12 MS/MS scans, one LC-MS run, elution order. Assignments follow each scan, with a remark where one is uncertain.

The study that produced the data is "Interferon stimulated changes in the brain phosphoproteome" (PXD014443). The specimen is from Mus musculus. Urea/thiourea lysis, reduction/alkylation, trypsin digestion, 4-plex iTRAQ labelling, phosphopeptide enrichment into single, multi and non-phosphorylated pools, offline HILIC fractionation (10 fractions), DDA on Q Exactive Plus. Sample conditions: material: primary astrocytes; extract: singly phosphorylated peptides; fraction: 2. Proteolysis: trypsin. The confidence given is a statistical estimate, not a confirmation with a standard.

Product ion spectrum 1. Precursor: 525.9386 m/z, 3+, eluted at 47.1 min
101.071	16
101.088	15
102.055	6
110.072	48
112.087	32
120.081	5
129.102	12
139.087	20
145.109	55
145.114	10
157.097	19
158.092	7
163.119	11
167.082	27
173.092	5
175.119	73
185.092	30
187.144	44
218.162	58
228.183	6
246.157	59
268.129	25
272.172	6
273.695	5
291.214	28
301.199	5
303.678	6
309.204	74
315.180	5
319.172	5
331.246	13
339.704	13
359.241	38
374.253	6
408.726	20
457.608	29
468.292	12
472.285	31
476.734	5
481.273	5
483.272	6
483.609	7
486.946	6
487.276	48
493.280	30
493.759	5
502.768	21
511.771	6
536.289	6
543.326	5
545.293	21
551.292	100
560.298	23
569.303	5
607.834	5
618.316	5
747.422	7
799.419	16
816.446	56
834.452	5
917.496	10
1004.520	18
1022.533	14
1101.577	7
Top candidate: [+144.1021]-TLPSTSS[+79.9663]SGSK[+144.1021]R (0.50); [+144.1021]-TLPSTS[+79.9663]SSGSK[+144.1021]R (0.20); [+144.1021]-TLPSTSSS[+79.9663]GSK[+144.1021]R (0.10); [+144.1021]-TLPSTSSSGS[+79.9663]K[+144.1021]R (0.10)
Fragment ions (top candidate):
112.09 → imm(R-NH3)
145.11 → intact tag
158.09 → y1-NH3
175.12 → y1
218.16 → a1
246.16 → b1
331.25 → a2
339.70 → y5^2+
359.24 → b2
493.28 → precursor-H3PO4^3+
511.77 → y9-H3PO4^2+
543.33 → b4
560.30 → y10-H3PO4^2+
747.42 → y6-H3PO4
834.45 → y7-H3PO4
1022.53 → y9-H3PO4

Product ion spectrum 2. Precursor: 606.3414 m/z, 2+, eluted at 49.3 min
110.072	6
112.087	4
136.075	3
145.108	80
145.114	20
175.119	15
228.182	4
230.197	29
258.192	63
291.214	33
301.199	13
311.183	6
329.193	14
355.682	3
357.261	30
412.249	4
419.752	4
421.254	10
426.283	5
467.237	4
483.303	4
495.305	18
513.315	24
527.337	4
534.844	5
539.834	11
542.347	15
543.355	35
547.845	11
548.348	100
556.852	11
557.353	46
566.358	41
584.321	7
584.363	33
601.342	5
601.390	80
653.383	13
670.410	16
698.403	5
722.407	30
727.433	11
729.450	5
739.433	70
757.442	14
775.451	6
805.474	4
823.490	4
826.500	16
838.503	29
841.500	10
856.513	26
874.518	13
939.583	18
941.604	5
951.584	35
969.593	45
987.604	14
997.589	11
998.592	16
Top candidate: [+144.1021]-IVSS[+79.9663]PGRK[+144.1021] (0.95)
Fragment ions:
112.09 → imm(R-NH3)
145.11 → intact tag
230.20 → a1
258.19 → b1
291.21 → y1
301.20 → y4^2+
311.18 → internal-PGR
357.26 → b2
412.25 → b7-H3PO4^2+
426.28 → b3-H2O
513.32 → b4-H3PO4
557.35 → precursor-H3PO4^2+
584.36 → y4-NH3
601.39 → y4
670.41 → y5-H3PO4
757.44 → y6-H3PO4
823.49 → b7-H3PO4
856.51 → y7-H3PO4

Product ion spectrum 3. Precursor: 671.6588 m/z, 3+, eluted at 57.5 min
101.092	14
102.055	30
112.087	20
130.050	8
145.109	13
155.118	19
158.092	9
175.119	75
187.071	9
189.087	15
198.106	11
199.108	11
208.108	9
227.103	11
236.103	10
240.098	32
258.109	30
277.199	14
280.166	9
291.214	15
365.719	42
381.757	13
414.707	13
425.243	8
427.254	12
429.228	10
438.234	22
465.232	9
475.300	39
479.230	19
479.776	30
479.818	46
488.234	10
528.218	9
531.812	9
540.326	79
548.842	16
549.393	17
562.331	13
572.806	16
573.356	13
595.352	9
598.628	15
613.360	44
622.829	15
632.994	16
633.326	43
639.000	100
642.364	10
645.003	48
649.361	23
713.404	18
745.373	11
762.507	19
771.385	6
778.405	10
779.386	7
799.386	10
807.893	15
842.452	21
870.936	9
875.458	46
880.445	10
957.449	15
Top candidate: [+144.1021]-RGSGS[+79.9663]AEGEVEASQLRR (0.50); [+144.1021]-RGS[+79.9663]GSAEGEVEASQLRR (0.40)
Fragment ions (top candidate):
102.06 → imm(E)
112.09 → imm(R-NH3)
145.11 → intact tag
158.09 → y1-NH3
175.12 → y1
240.10 → internal-AEG-H2O
258.11 → internal-AEG
365.72 → y6^2+
414.71 → b8-H3PO4^2+
427.25 → b3-H2O
479.23 → b9-H3PO4^2+
479.78 → y8^2+
528.22 → b9^2+
572.81 → y10^2+
639.00 → precursor-H3PO4^3+
642.36 → y5-NH3
713.40 → y6-NH3
771.39 → b7-H3PO4
779.39 → y15-H3PO4^2+
807.89 → y16-H3PO4^2+
842.45 → y7-NH3
870.94 → b16-H3PO4^2+
957.45 → b9-H3PO4

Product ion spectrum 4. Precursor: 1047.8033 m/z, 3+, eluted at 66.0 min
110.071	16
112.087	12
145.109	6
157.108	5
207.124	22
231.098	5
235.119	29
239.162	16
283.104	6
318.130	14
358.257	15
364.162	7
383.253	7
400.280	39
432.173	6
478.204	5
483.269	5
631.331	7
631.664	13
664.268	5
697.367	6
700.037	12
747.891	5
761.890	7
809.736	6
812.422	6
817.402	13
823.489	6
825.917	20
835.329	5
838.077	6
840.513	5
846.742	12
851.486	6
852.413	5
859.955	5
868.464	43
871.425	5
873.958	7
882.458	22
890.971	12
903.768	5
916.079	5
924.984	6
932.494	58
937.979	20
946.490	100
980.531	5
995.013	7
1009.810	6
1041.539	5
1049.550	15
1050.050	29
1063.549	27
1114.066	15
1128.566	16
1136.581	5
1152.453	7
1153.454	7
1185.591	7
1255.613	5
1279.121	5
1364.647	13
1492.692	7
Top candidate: [+144.1021]-VRPPQEEQEREQLQPHENGEGNS[+79.9663]ET (0.95)
Fragment ions:
110.07 → imm(H)
112.09 → imm(R-NH3)
145.11 → intact tag
207.12 → internal-PH-CO
231.10 → y2-H2O
235.12 → internal-PH
318.13 → y3-H3PO4
364.16 → internal-PHE
383.25 → b2-NH3
400.28 → b2
432.17 → y4-H3PO4
478.20 → internal-PHEN
664.27 → internal-PHENGE
697.37 → b10^2+
761.89 → b11^2+
817.40 → b12-NH3^2+
823.49 → a6
825.92 → b12^2+
851.49 → b6
873.96 → b13-NH3^2+
882.46 → b13^2+
937.98 → b14-NH3^2+
946.49 → b14^2+
980.53 → b7
995.01 → b15^2+
1063.55 → b16^2+
1152.45 → y11-H3PO4
1153.45 → y11-H3PO4 isotope

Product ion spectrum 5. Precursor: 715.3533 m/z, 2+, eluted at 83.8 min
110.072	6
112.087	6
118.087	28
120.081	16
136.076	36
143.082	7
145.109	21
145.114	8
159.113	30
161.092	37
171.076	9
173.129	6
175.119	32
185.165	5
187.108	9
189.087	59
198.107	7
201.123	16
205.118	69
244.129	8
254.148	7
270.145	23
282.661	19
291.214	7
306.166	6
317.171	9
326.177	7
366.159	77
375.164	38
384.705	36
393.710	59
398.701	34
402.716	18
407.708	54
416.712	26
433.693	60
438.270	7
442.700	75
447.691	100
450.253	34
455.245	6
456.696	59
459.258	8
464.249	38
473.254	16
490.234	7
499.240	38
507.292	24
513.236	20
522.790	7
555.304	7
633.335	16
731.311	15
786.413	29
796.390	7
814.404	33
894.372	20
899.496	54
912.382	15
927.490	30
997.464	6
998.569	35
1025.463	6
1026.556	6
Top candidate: [+144.1021]-RHS[+79.9663]GSYLVTSV (0.99)
Fragment ions:
110.07 → imm(H)
112.09 → imm(R-NH3)
118.09 → y1
136.08 → imm(Y)
145.11 → intact tag
161.09 → internal-TS-CO
171.08 → internal-TS-H2O
173.13 → internal-VT-CO
187.11 → y2-H2O
189.09 → internal-TS
201.12 → internal-VT
205.12 → y2
306.17 → y3
326.18 → b5-H3PO4^2+
366.16 → b5-H2O^2+
375.16 → b5^2+
407.71 → b6-H3PO4^2+
438.27 → b2
447.69 → b6-H2O^2+
456.70 → b6^2+
464.25 → b7-H3PO4^2+
507.29 → b3-H3PO4
513.24 → b7^2+
731.31 → b5-H2O
814.40 → b6-H3PO4
894.37 → b6-H2O
912.38 → b6
927.49 → b7-H3PO4
1025.46 → b7
1026.56 → b8-H3PO4

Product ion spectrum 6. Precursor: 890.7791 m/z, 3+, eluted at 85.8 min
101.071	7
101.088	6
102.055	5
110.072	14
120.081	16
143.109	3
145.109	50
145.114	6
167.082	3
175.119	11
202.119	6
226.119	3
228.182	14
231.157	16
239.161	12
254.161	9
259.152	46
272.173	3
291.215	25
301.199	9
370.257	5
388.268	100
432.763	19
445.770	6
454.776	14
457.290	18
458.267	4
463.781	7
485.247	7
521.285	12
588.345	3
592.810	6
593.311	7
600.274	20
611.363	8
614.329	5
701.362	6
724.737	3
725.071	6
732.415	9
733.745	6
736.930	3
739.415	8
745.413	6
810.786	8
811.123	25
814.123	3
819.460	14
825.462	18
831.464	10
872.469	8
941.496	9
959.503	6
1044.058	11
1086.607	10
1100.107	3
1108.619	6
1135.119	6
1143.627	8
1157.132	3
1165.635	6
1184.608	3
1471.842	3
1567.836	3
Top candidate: [+144.1021]-NPEDK[+144.1021]SPQLSLS[+79.9663]PRPTS[+79.9663]PK[+144.1021] (0.80); [+144.1021]-NPEDK[+144.1021]SPQLS[+79.9663]LSPRPTS[+79.9663]PK[+144.1021] (0.15)
Fragment ions (top candidate):
101.07 → imm(Q)
102.06 → imm(E)
145.11 → intact tag
231.16 → a1
259.15 → b1
291.22 → y1
370.26 → y2-H2O
388.27 → y2
454.78 → y7-H3PO4^2+
457.29 → y3-H3PO4
485.25 → b3
592.81 → b8^2+
593.31 → b8^2+ isotope
600.27 → b4
614.33 → internal-PEDK[+144.1021]
701.36 → internal-PEDK[+144.1021]S
872.47 → b5
941.50 → b6-H2O
959.50 → b6
1184.61 → b8

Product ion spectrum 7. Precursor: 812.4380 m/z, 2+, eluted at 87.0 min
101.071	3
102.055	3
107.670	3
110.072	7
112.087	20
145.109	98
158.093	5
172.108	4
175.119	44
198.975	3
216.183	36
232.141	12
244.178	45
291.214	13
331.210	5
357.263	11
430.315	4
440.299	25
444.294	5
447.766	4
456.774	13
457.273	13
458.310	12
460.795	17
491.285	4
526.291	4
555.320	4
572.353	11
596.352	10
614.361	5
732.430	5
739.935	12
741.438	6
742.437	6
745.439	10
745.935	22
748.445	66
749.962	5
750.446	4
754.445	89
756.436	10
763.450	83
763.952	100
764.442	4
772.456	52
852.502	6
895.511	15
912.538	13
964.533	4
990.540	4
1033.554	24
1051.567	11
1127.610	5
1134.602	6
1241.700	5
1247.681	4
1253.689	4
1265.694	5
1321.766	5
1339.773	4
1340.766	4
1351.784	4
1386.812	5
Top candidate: [+144.1021]-VLTSS[+79.9663]PSRQLVGR (0.98)
Fragment ions:
101.07 → imm(Q)
112.09 → imm(R-NH3)
145.11 → intact tag
158.09 → y1-NH3
175.12 → y1
216.18 → a1
232.14 → y2
244.18 → b1
331.21 → y3
357.26 → b2
430.32 → a3
440.30 → b3-H2O
444.29 → y4
447.77 → y8-H2O^2+
456.77 → y8^2+
457.27 → y8^2+ isotope
458.31 → b3
491.29 → y9-H3PO4^2+
555.32 → y5-NH3
572.35 → y5
614.36 → b5-H3PO4
763.45 → precursor-H3PO4^2+
763.95 → precursor-H3PO4^2+ isotope
895.51 → y8-NH3
912.54 → y8
1351.78 → b12-H3PO4

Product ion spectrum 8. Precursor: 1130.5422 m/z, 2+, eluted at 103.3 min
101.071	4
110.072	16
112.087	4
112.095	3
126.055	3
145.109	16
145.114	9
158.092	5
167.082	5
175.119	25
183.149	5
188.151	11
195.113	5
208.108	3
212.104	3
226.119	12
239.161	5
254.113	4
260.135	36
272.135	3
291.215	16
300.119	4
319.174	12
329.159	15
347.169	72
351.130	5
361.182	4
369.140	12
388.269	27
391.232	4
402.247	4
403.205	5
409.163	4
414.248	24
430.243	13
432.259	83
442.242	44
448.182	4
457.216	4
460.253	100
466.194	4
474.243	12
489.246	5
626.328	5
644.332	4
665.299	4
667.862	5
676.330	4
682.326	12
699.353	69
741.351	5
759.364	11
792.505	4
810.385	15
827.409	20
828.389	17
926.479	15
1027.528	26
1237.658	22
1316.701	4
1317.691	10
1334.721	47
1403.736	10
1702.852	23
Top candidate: [+144.1021]-DSLPSDS[+79.9663]PPITVQPQANNR (0.99)
Fragment ions:
101.07 → imm(Q)
112.09 → imm(R-NH3)
145.11 → intact tag
158.09 → y1-NH3
175.12 → y1
195.11 → internal-PP
226.12 → internal-QP
260.14 → b1
272.14 → y2-NH3
300.12 → internal-PSD
319.17 → a2
329.16 → b2-H2O
347.17 → b2
403.21 → y3
432.26 → a3
442.24 → b3-H2O
457.22 → y4-NH3
460.25 → b3
474.24 → y4
626.33 → b5-H2O
644.33 → b5
667.86 → y12^2+
682.33 → y6-NH3
699.35 → y6
741.35 → b6-H2O
759.36 → b6
810.39 → y7-NH3
827.41 → y7
828.39 → b7-H3PO4
926.48 → y8
1027.53 → y9
1237.66 → y11
1316.70 → y12-H2O
1317.69 → y12-NH3
1334.72 → y12
1403.74 → y13-H3PO4
1702.85 → y16-H3PO4

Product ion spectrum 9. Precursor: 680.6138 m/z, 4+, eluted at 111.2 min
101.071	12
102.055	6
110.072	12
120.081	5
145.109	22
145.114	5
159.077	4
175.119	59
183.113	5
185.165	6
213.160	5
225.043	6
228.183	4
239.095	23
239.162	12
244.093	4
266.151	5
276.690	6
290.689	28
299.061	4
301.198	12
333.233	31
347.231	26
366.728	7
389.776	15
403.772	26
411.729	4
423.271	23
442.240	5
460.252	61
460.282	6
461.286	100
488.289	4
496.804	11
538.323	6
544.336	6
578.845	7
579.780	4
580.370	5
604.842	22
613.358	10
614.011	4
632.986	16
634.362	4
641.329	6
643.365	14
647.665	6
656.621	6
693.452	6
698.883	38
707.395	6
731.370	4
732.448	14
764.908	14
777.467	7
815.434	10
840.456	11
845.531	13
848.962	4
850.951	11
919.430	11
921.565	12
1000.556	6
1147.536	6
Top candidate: [+144.1021]-YK[+144.1021]ILDATDQES[+79.9663]LELK[+144.1021]PTSR (0.99)
Fragment ions:
101.07 → imm(Q)
102.06 → imm(E)
145.11 → intact tag
175.12 → y1
244.09 → internal-DQ
290.69 → b2^2+
347.23 → b3^2+
366.73 → y5^2+
403.77 → b4^2+
423.27 → y6^2+
442.24 → y4-H2O
460.25 → y4
461.29 → b5^2+
488.29 → b6-NH3^2+
496.80 → b6^2+
538.32 → b7-H2O^2+
544.34 → y8^2+
578.85 → y9-H3PO4^2+
580.37 → b2
604.84 → b8^2+
643.37 → y10-H3PO4^2+
693.45 → b3
707.40 → y11-H3PO4^2+
732.45 → y5
764.91 → y12-H3PO4^2+
815.43 → y13-H3PO4^2+
845.53 → y6
850.95 → y14-H3PO4^2+
921.57 → b5

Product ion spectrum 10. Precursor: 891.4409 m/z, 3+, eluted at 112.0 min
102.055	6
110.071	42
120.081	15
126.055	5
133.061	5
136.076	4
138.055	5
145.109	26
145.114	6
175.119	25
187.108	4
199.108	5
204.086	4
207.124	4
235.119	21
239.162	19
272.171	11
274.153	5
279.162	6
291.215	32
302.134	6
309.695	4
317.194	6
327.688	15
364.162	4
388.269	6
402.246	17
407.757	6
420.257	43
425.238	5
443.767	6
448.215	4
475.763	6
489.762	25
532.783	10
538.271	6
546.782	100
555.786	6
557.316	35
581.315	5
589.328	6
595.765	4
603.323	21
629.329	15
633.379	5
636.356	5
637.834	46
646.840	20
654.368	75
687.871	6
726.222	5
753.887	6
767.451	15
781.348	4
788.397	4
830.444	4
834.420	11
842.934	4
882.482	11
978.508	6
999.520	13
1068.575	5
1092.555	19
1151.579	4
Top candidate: [+144.1021]-ESK[+144.1021]S[+79.9663]FENISVDSVDLPHEK[+144.1021] (0.95)
Fragment ions:
102.06 → imm(E)
110.07 → imm(H)
120.08 → imm(F)
145.11 → intact tag
187.11 → internal-SV
207.12 → internal-PH-CO
235.12 → internal-PH
274.15 → b1
279.16 → y3^2+
291.22 → y1
302.13 → internal-SVD
317.19 → b3^2+
327.69 → y4^2+
364.16 → internal-PHE
402.25 → y2-H2O
420.26 → y2
425.24 → b5-H3PO4^2+
489.76 → b6-H3PO4^2+
546.78 → b7-H3PO4^2+
557.32 → y3
595.77 → b7^2+
603.32 → b8-H3PO4^2+
633.38 → b3
636.36 → y4-H2O
646.84 → b9-H3PO4^2+
654.37 → y4
753.89 → b11-H3PO4^2+
767.45 → y5
882.48 → y6
978.51 → b6-H3PO4
1068.58 → y8
1092.56 → b7-H3PO4

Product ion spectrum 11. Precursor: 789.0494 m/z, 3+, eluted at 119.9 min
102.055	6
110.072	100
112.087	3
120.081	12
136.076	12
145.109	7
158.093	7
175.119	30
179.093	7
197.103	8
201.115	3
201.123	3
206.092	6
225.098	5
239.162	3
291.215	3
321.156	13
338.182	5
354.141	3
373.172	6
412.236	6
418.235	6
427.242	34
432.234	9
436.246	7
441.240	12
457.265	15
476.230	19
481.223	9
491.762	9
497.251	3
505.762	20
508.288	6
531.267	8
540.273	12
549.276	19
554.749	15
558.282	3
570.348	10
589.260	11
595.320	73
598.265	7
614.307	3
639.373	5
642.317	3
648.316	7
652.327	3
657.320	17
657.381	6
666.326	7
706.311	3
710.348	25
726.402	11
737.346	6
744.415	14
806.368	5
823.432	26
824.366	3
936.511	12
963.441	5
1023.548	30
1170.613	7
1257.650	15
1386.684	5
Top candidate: [+144.1021]-RSS[+79.9663]ISSHESFSILDSGIYR (0.50); [+144.1021]-RS[+79.9663]SISSHESFSILDSGIYR (0.40)
Fragment ions (top candidate):
102.06 → imm(E)
110.07 → imm(H)
112.09 → imm(R-NH3)
120.08 → imm(F)
136.08 → imm(Y)
145.11 → intact tag
158.09 → y1-NH3
175.12 → y1
197.10 → internal-SH-CO
201.12 → internal-IS
225.10 → internal-SH
321.16 → y2-NH3
338.18 → y2
354.14 → internal-SHE
373.17 → internal-LDSG
441.24 → b7-H3PO4^2+
457.27 → b3-H3PO4
481.22 → b7-H2O^2+
505.76 → b8-H3PO4^2+
508.29 → y4
549.28 → b9-H3PO4^2+
554.75 → b8^2+
570.35 → b4-H3PO4
589.26 → b9-H2O^2+
595.32 → y5
598.27 → b9^2+
657.38 → b5-H3PO4
666.33 → b11-H3PO4^2+
706.31 → b11-H2O^2+
710.35 → y6
737.35 → b5-H2O
744.42 → b6-H3PO4
823.43 → y7
936.51 → y8
1023.55 → y9
1170.61 → y10
1257.65 → y11
1386.68 → y12

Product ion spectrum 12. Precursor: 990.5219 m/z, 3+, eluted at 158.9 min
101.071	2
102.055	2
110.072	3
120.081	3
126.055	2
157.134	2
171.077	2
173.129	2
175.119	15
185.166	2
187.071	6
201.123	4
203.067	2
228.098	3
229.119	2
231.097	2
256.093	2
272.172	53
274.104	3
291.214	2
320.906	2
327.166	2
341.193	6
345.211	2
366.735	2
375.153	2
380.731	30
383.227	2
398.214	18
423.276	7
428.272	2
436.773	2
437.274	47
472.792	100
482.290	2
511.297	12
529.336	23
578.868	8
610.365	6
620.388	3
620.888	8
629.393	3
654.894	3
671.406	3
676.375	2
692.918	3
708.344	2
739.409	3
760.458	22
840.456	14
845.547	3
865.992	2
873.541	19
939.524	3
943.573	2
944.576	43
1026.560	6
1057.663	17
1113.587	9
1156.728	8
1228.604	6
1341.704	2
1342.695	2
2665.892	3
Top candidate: [+144.1021]-K[+144.1021]GGGTALAIVTSGELDSSVTEVLGS[+79.9663]PR (0.99)
Fragment ions:
102.06 → imm(E)
173.13 → internal-VT-CO
175.12 → y1
187.07 → internal-GE
201.12 → internal-VT
203.07 → internal-DS
229.12 → internal-LD
231.10 → internal-TE
256.09 → internal-SGE-H2O
272.17 → y2
274.10 → internal-SGE
341.19 → y3-H3PO4
345.21 → b5^2+
375.15 → internal-TSGE
380.73 → b6^2+
398.21 → y4-H3PO4
428.27 → b7-H2O^2+
437.27 → b7^2+
472.79 → b8^2+
511.30 → y5-H3PO4
529.34 → b9^2+
578.87 → b10^2+
610.37 → y6-H3PO4
620.39 → b11-H2O^2+
629.39 → b11^2+
671.41 → b5-H2O
708.34 → y6
739.41 → y7-H3PO4
760.46 → b6
840.46 → y8-H3PO4
845.55 → a7
873.54 → b7
939.52 → y9-H3PO4
944.58 → b8
1026.56 → y10-H3PO4
1057.66 → b9
1113.59 → y11-H3PO4
1156.73 → b10
1341.70 → y13-H3PO4